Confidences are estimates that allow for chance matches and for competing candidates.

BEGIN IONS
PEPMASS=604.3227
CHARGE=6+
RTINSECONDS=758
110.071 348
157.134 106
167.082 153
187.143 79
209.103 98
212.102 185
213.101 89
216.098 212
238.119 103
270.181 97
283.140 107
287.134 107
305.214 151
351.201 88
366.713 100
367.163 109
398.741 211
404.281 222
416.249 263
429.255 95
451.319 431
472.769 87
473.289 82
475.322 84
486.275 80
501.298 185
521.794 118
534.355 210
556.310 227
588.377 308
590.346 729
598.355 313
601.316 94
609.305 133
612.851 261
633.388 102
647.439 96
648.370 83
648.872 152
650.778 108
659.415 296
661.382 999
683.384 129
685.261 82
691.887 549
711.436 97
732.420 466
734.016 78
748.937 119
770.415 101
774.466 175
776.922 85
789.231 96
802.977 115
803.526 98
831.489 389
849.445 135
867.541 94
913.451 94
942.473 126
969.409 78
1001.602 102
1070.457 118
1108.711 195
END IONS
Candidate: (+304.21)-VADALTNAVAHVDDM(+15.99)PNALSALSDLHAHK(+304.21)
How sure: fairly confident, 90%
Formula: C144[13C]14H256N40[15N]4O50S; Precursor mass error: +0.3 ppm; Taxon: Homo sapiens; Residues whose order the peaks leave open: T6-L19, S23-L25
What each peak is: 110.071 -> immonium H; 209.103 -> internal AH; 212.102 -> internal PN; 216.098 -> internal TN; 283.140 -> internal PNA; 287.134 -> internal TNA; 305.214 -> intact tag; 398.741 -> y4++; 404.281 -> b1; 451.319 -> y1; 475.322 -> b2; 556.310 -> y7++; 588.377 -> y2; 590.346 -> b3; 601.316 -> p-H2O^6; 612.851 -> y8++; 633.388 -> a4; 648.370 -> y9++; 659.415 -> y3; 661.382 -> b4; 691.887 -> y10++; 774.466 -> b5; 913.451 -> b15-H2O++

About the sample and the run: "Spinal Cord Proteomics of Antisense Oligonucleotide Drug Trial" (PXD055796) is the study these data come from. The sample was sourced from Homo sapiens. The sample: run type: fraction series; material: spinal cord tissue; extract: high-pH reversed-phase peptide fraction; fraction: 23. Proteins were proteolysed with trypsin. Fragmentation was carried out by HCD, with Orbitrap Astral as the instrument.